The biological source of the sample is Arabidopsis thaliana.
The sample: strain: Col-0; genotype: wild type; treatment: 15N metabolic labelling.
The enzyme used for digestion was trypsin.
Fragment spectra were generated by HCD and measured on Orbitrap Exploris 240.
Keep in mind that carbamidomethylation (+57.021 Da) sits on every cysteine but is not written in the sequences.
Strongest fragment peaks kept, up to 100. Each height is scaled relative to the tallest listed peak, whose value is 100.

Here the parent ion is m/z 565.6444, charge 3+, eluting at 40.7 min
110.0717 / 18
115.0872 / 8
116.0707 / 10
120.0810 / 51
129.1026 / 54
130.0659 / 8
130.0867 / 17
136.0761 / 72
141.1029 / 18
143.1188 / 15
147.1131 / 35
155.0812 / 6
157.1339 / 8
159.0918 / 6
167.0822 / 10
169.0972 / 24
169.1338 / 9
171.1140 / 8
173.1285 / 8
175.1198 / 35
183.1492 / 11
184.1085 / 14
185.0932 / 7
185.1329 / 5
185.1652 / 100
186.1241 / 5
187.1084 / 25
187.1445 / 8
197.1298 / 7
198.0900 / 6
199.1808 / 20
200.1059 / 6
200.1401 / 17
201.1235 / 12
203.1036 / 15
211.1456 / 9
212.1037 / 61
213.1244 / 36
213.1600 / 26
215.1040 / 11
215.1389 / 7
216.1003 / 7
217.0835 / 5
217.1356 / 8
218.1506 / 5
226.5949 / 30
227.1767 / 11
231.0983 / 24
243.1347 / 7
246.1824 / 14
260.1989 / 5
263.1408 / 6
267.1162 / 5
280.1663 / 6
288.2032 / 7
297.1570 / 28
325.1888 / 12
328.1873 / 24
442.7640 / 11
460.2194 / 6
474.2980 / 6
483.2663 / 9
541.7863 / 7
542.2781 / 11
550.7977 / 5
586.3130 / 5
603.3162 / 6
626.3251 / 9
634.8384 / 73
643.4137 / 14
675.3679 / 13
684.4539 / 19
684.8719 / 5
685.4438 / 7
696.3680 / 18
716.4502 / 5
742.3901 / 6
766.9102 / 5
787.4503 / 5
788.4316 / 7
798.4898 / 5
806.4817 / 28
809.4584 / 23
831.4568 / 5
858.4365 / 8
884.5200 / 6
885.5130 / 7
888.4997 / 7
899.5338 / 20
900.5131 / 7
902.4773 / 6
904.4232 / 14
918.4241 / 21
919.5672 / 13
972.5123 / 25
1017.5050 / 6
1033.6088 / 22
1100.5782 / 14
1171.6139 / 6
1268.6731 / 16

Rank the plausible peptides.
1. LVDVPAQYIETYKR (confidence 99%)

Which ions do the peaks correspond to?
{"136.0761": "imm Y", "175.1198": "y1", "185.1652": "a2", "213.1600": "b2", "297.1570": "int. PAQ", "328.1873": "b3", "460.2194": "int. PAQY", "541.7863": "y8-H2O 2+", "542.2781": "y8-NH3 2+", "550.7977": "y8 2+", "586.3130": "y9 2+", "626.3251": "y10-NH3 2+", "634.8384": "y10 2+", "675.3679": "y11-H2O 2+", "696.3680": "y5", "809.4584": "y6", "972.5123": "y7", "1100.5782": "y8", "1171.6139": "y9", "1268.6731": "y10"}

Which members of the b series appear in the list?
b2 and b3.

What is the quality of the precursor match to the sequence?
Calculated m/z 565.6419 implies an error of +4.4 ppm.

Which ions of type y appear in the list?
y1, y5, y6, y7, y8, y9 and y10.

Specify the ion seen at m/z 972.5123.
m/z: 972.5123 | Ion: y7 | Description: the last 7 residues (YIETYKR), charge 1+